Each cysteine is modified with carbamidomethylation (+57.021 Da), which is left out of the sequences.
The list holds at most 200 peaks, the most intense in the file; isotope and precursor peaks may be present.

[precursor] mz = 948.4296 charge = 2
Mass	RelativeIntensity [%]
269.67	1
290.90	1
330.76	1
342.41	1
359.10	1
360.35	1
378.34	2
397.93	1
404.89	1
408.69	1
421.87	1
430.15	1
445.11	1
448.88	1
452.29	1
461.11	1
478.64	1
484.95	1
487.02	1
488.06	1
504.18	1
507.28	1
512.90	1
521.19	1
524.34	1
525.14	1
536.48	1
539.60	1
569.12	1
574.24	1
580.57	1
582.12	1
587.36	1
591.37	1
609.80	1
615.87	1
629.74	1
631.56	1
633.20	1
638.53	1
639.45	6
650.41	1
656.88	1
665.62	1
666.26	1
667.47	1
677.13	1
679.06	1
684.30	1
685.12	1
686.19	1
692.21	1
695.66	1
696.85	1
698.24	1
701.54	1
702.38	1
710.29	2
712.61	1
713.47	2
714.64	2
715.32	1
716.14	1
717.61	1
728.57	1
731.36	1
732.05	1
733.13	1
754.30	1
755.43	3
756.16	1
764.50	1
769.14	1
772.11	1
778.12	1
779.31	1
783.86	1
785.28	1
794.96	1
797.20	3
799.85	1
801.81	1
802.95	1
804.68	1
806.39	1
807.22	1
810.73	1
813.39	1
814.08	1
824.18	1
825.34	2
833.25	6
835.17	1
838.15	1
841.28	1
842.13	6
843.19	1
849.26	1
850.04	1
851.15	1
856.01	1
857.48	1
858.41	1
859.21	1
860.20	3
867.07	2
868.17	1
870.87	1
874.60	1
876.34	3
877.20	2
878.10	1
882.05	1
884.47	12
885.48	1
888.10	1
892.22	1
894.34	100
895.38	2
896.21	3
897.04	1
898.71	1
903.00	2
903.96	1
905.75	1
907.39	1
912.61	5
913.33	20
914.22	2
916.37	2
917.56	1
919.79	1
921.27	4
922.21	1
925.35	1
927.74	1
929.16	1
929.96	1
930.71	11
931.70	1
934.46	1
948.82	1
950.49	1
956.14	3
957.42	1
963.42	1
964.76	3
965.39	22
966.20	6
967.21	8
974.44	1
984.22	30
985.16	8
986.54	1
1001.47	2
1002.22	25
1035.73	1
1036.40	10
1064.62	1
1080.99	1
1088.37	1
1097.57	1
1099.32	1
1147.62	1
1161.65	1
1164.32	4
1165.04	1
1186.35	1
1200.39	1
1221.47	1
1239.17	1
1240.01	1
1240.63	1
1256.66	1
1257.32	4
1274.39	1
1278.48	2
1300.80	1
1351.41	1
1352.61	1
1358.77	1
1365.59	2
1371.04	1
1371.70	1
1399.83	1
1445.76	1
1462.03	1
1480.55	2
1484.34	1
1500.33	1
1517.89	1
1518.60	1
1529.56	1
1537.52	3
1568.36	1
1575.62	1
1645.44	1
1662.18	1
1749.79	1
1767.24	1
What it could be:
  ETGAGS[Formyl]SNQAAPSANFGSSK | 0.75
  ETGAGSS[Formyl]NQAAPSANFGSSK | 0.15
The doubt is over which residue is modified.
Protein's organism: Trichococcus patagoniensis
Precursor neutral mass: 1894.845 Da
Ions assigned for the first candidate: {"710.29": "y7", "797.20": "y8", "833.25": "y18++", "842.13": "b9-H2O", "860.20": "b9", "876.34": "y9-H2O", "877.20": "y9-H2O iso1", "894.34": "y9", "895.38": "y9 iso1", "913.33": "b10-H2O", "914.22": "b10-H2O iso1", "965.39": "y10", "966.20": "y10 iso1", "984.22": "b11-H2O", "1002.22": "b11", "1036.40": "y11", "1164.32": "y12", "1257.32": "b14", "1537.52": "y16"}

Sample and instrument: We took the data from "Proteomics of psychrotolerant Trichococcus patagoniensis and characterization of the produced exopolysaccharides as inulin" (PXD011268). Sample from Trichococcus patagoniensis. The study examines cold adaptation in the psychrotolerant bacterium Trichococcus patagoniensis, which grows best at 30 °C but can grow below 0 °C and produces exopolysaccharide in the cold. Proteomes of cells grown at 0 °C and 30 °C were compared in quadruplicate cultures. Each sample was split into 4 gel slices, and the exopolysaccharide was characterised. The sample: strain: DSM 18806T; material: cells; treatment: growth at 0 °C; extract: French press lysate, in-gel tryptic digest; fraction: gel slice d. Digest: trypsin. Instrument used: LTQ Orbitrap. Fragmentation used: CID. Fragment m/z values are accurate only to about 0.5.